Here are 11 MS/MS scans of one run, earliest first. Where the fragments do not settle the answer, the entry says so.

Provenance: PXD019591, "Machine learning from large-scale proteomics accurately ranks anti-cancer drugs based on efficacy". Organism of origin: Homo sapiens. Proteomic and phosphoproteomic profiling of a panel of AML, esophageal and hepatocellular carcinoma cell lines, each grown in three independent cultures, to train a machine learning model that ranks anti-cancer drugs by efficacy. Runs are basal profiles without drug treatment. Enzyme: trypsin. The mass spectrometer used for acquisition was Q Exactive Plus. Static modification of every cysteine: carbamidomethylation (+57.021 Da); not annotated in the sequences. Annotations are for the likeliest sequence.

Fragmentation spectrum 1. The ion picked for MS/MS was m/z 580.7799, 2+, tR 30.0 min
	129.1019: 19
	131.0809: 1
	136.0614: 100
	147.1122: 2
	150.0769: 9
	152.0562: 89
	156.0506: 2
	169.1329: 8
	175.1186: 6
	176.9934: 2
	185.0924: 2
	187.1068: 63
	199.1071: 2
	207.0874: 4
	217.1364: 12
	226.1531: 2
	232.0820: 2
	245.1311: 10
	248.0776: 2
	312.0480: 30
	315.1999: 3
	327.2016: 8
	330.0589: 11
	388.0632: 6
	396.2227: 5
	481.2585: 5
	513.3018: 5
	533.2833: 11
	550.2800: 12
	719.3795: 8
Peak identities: y2 = 187.1068, a2 = 217.1364, b2 = 245.1311, y3 = 315.1999, internal PTK = 327.2016, b4 = 481.2585, y5 = 513.3018, b5-H3PO4 = 550.2800, y7-H3PO4 = 719.3795
Possible peptides:
  IMVHS(+79.97)PTKPA (high)
Monoisotopic mass: 1159.5461 Da | Protein's organism: Homo sapiens | Termini: one end was not made by the enzyme

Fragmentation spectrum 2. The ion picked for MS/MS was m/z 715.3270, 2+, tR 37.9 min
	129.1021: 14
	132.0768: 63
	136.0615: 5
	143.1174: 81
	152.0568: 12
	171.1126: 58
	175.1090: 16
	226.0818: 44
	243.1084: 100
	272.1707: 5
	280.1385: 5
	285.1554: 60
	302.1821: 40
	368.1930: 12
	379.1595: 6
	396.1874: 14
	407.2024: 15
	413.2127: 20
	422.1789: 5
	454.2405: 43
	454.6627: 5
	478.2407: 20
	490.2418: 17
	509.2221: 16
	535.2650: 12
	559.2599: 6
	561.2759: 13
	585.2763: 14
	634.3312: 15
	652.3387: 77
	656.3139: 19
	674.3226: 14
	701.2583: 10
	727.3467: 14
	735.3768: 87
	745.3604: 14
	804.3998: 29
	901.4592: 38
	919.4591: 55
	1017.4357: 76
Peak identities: a2 = 143.1174, b2 = 171.1126, y2 = 175.1090, internal NQ = 243.1084, internal HAA = 280.1385, b3 = 285.1554, y8-H3PO4²⁺ = 368.1930, b4-NH3 = 396.1874, internal PTHA = 407.2024, b4 = 413.2127, y5 = 454.2405, internal PTHAA = 478.2407, y10²⁺ = 509.2221, internal PTHAAG = 535.2650, y7-H2O = 634.3312, y7 = 652.3387, y8-H3PO4 = 735.3768, y10-H3PO4 = 919.4591, y10 = 1017.4357
Possible peptides:
  GLNQPST(+79.97)PTHAAGV (fairly high)
Monoisotopic mass: 1428.6399 Da | Protein's organism: Homo sapiens | Termini: one end was not made by the enzyme

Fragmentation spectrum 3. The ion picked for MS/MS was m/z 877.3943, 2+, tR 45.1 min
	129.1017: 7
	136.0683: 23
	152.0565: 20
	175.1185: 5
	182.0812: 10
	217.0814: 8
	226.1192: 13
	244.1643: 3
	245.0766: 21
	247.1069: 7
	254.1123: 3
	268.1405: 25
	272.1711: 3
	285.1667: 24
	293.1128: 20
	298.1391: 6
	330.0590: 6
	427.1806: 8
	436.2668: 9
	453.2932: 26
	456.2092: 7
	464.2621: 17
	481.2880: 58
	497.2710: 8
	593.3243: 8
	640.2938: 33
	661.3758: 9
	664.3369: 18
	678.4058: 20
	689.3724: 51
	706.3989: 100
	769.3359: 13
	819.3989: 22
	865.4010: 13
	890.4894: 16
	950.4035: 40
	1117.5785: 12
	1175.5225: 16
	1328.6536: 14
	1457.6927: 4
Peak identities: y1 = 182.0812, internal DE-CO = 217.0814, internal PQ = 226.1192, internal DE = 245.0766, b2-NH3 = 268.1405, b2 = 285.1667, y2-H2O = 293.1128, a4 = 453.2932, b4-NH3 = 464.2621, b4 = 481.2880, a6 = 678.4058, b6-NH3 = 689.3724, b6 = 706.3989, b8 = 890.4894, y9-H3PO4 = 950.4035, b11-H3PO4 = 1117.5785, y11-H3PO4 = 1175.5225
Possible peptides:
  QRPVPQPSS(+79.97)ASLDEY (medium)
  QRPVPQPSSAS(+79.97)LDEY (very low)
  QRPVPQPS(+79.97)SASLDEY (very low)
Positional isomers that this scan does not fully resolve.
Protein's organism: Homo sapiens

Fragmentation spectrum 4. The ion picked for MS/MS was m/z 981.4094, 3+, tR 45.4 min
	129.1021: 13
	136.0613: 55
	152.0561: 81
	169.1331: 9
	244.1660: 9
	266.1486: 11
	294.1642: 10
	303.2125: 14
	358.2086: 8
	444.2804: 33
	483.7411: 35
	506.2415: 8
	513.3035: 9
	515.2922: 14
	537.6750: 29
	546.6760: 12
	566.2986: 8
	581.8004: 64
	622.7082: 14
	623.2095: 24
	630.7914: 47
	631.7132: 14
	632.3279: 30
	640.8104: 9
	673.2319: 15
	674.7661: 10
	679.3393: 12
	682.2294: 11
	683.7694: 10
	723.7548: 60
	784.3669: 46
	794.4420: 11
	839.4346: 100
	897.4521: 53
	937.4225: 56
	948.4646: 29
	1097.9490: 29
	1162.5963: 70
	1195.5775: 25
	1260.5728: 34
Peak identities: y1-H2O = 129.1021, y2 = 244.1660, b2 = 294.1642, y3 = 358.2086, y9-H3PO4²⁺ = 483.7411, b8-H2O²⁺ = 537.6750, b8²⁺ = 546.6760, y5 = 566.2986, y11-H3PO4²⁺ = 581.8004, y11²⁺ = 630.7914, b10-H2O²⁺ = 631.7132, y12-H3PO4²⁺ = 632.3279, b11-H2O²⁺ = 682.2294, y8 = 897.4521, y11-H3PO4 = 1162.5963, y11 = 1260.5728
Possible peptides:
  RHS(+79.97)SETFS(+79.97)STTTVTPVS(+79.97)PSFAHNPK (very low)
  RHS(+79.97)S(+79.97)ETFSSTTTVTPVS(+79.97)PSFAHNPK (very low)
  RHSS(+79.97)ETFS(+79.97)STTTVTPVS(+79.97)PSFAHNPK (very low)
  RHS(+79.97)SETFSSTTTVT(+79.97)PVS(+79.97)PSFAHNPK (very low)
Positional isomers that this scan does not fully resolve.

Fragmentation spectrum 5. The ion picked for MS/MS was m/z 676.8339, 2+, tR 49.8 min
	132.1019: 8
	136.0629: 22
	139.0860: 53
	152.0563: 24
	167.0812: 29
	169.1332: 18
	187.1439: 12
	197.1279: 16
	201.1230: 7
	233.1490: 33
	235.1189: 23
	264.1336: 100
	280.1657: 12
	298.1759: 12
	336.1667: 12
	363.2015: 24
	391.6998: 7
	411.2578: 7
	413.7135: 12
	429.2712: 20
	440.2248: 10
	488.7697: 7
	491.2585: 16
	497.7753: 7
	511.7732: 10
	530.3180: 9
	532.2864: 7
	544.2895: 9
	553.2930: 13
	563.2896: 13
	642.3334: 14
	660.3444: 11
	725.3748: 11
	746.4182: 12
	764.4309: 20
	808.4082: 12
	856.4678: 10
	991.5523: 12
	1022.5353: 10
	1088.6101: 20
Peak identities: y1 = 132.1019, b2-H3PO4 = 167.0812, internal PV-CO = 169.1332, internal PV = 197.1279, internal VT = 201.1230, y2 = 233.1490, internal PH = 235.1189, b3-H3PO4 = 264.1336, internal TPV-H2O = 280.1657, internal TPV = 298.1759, internal PHT = 336.1667, b4-H3PO4 = 363.2015, y4-H2O = 411.2578, b8-H3PO4²⁺ = 413.7135, y4 = 429.2712, b5-H3PO4 = 491.2585, b10-H3PO4²⁺ = 511.7732, y5 = 530.3180, internal PHTPV = 532.2864, internal PVQPHT = 660.3444, b7-H3PO4 = 725.3748, y7-H2O = 746.4182, y7 = 764.4309, y9 = 991.5523, b10-H3PO4 = 1022.5353, y10 = 1088.6101
Possible peptides:
  S(+79.97)PPVQPHTPVTI (high)
Monoisotopic mass: 1351.6537 Da | Protein's organism: Homo sapiens | Termini: one end was not made by the enzyme

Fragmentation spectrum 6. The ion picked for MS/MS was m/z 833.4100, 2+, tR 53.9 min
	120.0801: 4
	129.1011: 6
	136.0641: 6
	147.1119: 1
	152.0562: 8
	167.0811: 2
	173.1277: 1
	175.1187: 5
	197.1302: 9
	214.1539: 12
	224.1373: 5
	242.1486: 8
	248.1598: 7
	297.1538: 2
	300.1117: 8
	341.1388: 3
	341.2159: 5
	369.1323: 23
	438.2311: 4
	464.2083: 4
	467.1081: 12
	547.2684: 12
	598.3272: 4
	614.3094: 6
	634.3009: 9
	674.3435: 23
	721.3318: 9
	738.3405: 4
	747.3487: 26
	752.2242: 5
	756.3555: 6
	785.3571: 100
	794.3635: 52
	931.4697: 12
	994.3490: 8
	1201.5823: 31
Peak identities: y1-H2O = 129.1011, y1 = 147.1119, a2 = 214.1539, b2-H2O = 224.1373, b2 = 242.1486, y2 = 248.1598, b3 = 341.2159, b5-NH3 = 438.2311, y5 = 547.2684, y13-H3PO4²⁺ = 614.3094, y6 = 634.3009, y7 = 721.3318, y9 = 931.4697
Possible peptides:
  QLVGGLS(+79.97)PLSSPSDTK (high)
Monoisotopic mass: 1664.8022 Da | Protein's organism: Homo sapiens | Termini: one end was not made by the enzyme

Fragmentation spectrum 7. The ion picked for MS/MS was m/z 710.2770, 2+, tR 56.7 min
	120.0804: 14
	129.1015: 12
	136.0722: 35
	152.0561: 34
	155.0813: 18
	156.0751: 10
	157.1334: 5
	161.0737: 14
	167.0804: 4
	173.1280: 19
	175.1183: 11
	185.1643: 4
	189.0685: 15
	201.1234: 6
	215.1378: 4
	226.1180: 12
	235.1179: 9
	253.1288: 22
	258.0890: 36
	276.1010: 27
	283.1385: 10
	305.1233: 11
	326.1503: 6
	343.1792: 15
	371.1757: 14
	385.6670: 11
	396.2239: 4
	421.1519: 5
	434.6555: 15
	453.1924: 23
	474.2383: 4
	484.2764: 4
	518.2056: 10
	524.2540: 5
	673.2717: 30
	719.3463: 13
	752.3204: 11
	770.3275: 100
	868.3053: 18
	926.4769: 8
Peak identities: internal PG = 155.0813, y1 = 156.0751, a2 = 161.0737, internal SI-CO = 173.1280, b2 = 189.0685, internal SI = 201.1234, y2-H2O = 235.1179, y2 = 253.1288, b3-H2O = 258.0890, b3 = 276.1010, b4-H2O = 371.1757, y7-H3PO4²⁺ = 385.6670, y7²⁺ = 434.6555, y4-H3PO4 = 453.1924, y6-H3PO4 = 673.2717, y7-H3PO4 = 770.3275, y7 = 868.3053
Possible peptides:
  GMSIYPGYMS(+79.97)PH (fairly high)
Monoisotopic mass: 1418.5400 Da | Protein's organism: Homo sapiens | Termini: one end was not made by the enzyme

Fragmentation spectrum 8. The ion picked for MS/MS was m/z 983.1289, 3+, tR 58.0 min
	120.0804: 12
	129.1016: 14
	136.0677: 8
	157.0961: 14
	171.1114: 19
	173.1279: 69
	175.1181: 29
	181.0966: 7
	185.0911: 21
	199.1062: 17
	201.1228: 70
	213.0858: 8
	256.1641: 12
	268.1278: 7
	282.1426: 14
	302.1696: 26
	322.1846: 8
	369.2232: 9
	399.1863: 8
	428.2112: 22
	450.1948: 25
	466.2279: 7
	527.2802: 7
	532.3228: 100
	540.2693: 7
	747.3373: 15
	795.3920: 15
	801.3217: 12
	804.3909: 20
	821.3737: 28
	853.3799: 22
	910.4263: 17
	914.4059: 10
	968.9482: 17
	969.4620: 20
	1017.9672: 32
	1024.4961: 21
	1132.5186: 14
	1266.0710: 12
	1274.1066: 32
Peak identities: F immonium = 120.0804, internal PS-CO = 157.0961, internal TP-CO = 171.1114, a2 = 173.1279, y1 = 175.1181, internal TP-H2O = 181.0966, internal PS = 185.0911, internal TP = 199.1062, b2 = 201.1228, internal PD = 213.0858, internal PSP = 282.1426, b3 = 302.1696, y2 = 322.1846, internal PTTQ = 428.2112, y8-H3PO4²⁺ = 466.2279, internal PTTQV = 527.2802, y4 = 532.3228, y12²⁺ = 747.3373, y14-H3PO4²⁺ = 804.3909, y14²⁺ = 853.3799, y7 = 914.4059, y17²⁺ = 1017.9672, y19²⁺ = 1132.5186, y22-H2O²⁺ = 1266.0710
Possible peptides:
  SLTPSPTTQVETPDLVDHDNTS(+79.97)PLFR (medium)
  SLTPSPTTQVETPDLVDHDNT(+79.97)SPLFR (very low)
Positional isomers that this scan does not fully resolve.
Protein's organism: Homo sapiens

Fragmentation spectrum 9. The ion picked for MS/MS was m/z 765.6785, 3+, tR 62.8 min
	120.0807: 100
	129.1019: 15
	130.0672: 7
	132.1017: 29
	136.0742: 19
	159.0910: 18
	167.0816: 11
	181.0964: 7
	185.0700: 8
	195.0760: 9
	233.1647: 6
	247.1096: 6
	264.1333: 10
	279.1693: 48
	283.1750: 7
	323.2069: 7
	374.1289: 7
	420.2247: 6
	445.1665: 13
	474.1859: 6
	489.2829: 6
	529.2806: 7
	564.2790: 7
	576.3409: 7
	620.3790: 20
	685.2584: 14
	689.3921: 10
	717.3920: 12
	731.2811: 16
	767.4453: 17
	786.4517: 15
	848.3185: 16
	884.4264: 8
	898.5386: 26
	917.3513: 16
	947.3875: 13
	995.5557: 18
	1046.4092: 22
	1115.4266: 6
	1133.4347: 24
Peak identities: F immonium = 120.0807, y1 = 132.1017, W immonium = 159.0910, y2 = 279.1693, internal PPK = 323.2069, b4 = 474.1859, y5 = 576.3409, internal PPKPTV = 620.3790, b6 = 731.2811, y8 = 898.5386, b7 = 917.3513, b8 = 1046.4092, b9-H2O = 1115.4266, b9 = 1133.4347
Possible peptides:
  DKDDQEWESPS(+79.97)PPKPTVFI (fairly high)
Monoisotopic mass: 2294.0144 Da | Protein's organism: Homo sapiens | Termini: one end was not made by the enzyme

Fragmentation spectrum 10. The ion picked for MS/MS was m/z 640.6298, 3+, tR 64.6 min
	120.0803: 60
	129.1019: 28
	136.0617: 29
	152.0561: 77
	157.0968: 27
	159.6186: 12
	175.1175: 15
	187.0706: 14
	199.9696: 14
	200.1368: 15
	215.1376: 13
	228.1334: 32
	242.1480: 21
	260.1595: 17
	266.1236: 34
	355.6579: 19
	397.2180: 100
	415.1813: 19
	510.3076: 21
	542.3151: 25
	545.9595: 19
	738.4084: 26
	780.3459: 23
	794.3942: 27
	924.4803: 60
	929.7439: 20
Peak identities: a2 = 200.1368, b2 = 228.1334, y2-H2O = 242.1480, y2 = 260.1595, y3 = 397.2180, internal LGED = 415.1813, y4 = 510.3076, y6 = 738.4084, y14-H2O²⁺ = 780.3459, y8 = 924.4803
Possible peptides:
  VQDTS(+79.97)NTGLGEDIIHQL (low)
  VQDTSNT(+79.97)GLGEDIIHQL (very low)
  VQDT(+79.97)SNTGLGEDIIHQL (very low)
Positional isomers that this scan does not fully resolve.
Protein's organism: Homo sapiens

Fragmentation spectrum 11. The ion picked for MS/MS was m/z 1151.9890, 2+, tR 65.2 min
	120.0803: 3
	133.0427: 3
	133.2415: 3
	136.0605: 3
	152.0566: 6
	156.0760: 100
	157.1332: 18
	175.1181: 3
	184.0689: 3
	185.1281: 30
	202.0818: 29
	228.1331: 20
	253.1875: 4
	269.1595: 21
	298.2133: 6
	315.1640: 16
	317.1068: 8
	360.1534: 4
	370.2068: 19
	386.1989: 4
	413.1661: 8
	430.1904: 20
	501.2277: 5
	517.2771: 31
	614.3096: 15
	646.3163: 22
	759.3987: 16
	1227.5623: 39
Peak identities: F immonium = 120.0803, C(cam) immonium = 133.0427, y1 = 156.0760, a2 = 157.1332, internal NS-H2O = 184.0689, b2 = 185.1281, internal NS = 202.0818, internal IN = 228.1331, y2 = 269.1595, b3 = 298.2133, internal INS = 315.1640, internal NSD = 317.1068, y3 = 370.2068, internal AINS = 386.1989, internal INSD = 430.1904, y4 = 517.2771, b6 = 614.3096, y5 = 646.3163, y6 = 759.3987
Possible peptides:
  LAINSDLCCSS(+79.97)QDLEFTLH (low)
  LAINSDLCCS(+79.97)SQDLEFTLH (low)
Positional isomers that this scan does not fully resolve.
Protein's organism: Homo sapiens